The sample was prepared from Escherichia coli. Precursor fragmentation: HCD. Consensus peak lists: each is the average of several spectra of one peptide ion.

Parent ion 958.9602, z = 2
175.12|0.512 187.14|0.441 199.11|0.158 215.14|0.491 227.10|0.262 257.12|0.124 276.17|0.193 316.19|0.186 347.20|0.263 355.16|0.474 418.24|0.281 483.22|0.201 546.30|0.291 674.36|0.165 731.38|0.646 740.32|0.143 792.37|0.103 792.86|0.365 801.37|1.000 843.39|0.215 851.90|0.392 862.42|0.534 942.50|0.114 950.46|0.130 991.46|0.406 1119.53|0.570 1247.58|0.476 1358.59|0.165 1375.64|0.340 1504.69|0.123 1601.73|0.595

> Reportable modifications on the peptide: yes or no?
No, none.

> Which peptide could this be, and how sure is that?
TLTPEQQQEMGQQAATR [99%]

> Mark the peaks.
{"y1": 175.12, "a2": 187.14, "internal TP": 199.11, "b2": 215.14, "internal PE": 227.10, "internal QQ": 257.12, "y2": 276.17, "b3": 316.19, "y3": 347.20, "internal PEQ": 355.16, "y4": 418.24, "internal PEQQ": 483.22, "y5": 546.30, "y6": 674.36, "y7": 731.38, "internal PEQQQE": 740.32, "y14-H2O++": 792.37, "y14-NH3++": 792.86, "y14++": 801.37, "y15-NH3++": 843.39, "y15++": 851.90, "y8": 862.42, "y9": 991.46, "y10": 1119.53, "y11": 1247.58, "y12": 1375.64, "y13": 1504.69, "y14": 1601.73}

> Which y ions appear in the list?
y1, y2, y3, y4, y5, y6, y7, y8, y9, y10, y11, y12, y13, y14 and y15.

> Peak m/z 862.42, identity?
m/z 862.42 is assigned as y8, that is, the last 8 residues (MGQQAATR), charge 1+.